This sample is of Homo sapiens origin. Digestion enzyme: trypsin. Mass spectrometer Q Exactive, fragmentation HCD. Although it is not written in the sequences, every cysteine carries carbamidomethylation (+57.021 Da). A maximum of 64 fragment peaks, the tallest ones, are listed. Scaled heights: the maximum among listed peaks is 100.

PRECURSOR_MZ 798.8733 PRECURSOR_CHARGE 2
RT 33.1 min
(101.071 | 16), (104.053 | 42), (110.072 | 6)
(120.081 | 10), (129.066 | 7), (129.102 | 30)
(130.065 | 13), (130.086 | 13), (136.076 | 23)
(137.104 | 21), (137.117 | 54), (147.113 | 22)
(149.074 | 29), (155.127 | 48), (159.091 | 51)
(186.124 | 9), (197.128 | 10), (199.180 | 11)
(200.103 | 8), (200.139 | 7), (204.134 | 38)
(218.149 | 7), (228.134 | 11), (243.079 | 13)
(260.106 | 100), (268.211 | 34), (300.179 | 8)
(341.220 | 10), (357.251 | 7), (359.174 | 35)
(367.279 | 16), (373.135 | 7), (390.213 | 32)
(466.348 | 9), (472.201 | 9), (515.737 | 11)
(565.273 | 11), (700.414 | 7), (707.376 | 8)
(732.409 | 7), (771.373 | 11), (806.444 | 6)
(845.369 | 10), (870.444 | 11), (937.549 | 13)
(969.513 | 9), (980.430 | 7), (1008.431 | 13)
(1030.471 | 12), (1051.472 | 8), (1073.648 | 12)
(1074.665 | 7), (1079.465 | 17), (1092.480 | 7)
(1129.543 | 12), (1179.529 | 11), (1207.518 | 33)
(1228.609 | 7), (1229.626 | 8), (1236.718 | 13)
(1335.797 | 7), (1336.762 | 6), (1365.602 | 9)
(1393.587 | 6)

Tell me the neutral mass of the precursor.
The m/z less the proton mass (1.00728), all multiplied by 2, is 1595.732 Da.

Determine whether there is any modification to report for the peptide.
No, none.

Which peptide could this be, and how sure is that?
DSERDELYAQWGK
Confidence: 90%

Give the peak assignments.
- immonium Q, 101.071
- y1-H2O, 129.102
- y1-NH3, 130.086
- immonium Y, 136.076
- y1, 147.113
- immonium W, 159.091
- y2-H2O, 186.124
- y2, 204.134
- y3, 390.213
- b7, 845.369
- a8, 980.430
- b8, 1008.431
- a9, 1051.472
- b9, 1079.465
- a10, 1179.529
- b10, 1207.518
- a11, 1365.602
- b11, 1393.587